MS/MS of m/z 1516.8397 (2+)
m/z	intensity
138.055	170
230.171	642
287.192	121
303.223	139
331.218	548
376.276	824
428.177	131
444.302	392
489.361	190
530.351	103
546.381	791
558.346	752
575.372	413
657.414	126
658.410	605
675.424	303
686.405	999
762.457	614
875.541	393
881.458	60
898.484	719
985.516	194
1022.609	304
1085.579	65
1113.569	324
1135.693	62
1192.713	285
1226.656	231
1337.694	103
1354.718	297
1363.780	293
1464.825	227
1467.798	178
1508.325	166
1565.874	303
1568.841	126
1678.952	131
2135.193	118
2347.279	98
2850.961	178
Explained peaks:
- y1 +K(tmt), 376.276
- y2 +L, 489.361
- y3 +G, 546.381
- y4 +E, 675.424
- y5 +S, 762.457
- y6 +L, 875.541
- y7 +F, 1022.609
- y8 +L, 1135.693
- y9 +G, 1192.713
- y11 +GN, 1363.780
- y12 +T, 1464.825
- y13 +T, 1565.874
- y14 +L, 1678.952
- y18, 2135.193
- y20 +PD, 2347.279
- b1 +(tmt)-T, 331.218
- b2 +L, 444.302
- b3 +N, 558.346
- b4 +Q, 686.405
- b6 +PD, 898.484
- b7 +S, 985.516
- b8 +Q, 1113.569
- b9 +L, 1226.656
- b10 +Q, 1354.718
- b11 +L, 1467.798
- b12 +T, 1568.841
- y4-H2O, 657.414
- b6-NH3, 881.458
- b10-NH3, 1337.694
- a1, 303.223
- a3, 530.351
- a4, 658.410
- a8, 1085.579
- prec-NH3++, 1508.325
- int QPDS, 428.177
- cleaved tag, 230.171
Proposed peptides: {"(tmt)-TLNQPDSQLQLTTGNGLFLSEGLK(tmt)": "99%"}
PTMs: a TMT 6/10/11-plex tag on the N-terminus and a TMT 6/10/11-plex tag on K24
Elemental formula: C128[13C]8H224N32[15N]2O43
Mass error: +1.7 ppm
Share of listed intensity explained: 93%
Protein's organism: Homo sapiens
Observed mass: 3031.665 Da

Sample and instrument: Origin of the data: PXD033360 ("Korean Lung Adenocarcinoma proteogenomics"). Sample species: Homo sapiens. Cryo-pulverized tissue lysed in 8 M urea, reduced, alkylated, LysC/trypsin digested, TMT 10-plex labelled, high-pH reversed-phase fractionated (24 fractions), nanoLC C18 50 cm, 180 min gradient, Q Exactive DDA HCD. Sample conditions: material: lung tissue; clinical group: never-smoker lung adenocarcinoma without EGFR or ALK alteration; extract: tryptic peptides, high-pH reversed-phase fraction, global proteome; fraction: 7. Digestion was done with trypsin. Mass spectrometer: Q Exactive. Fragmentation method: HCD.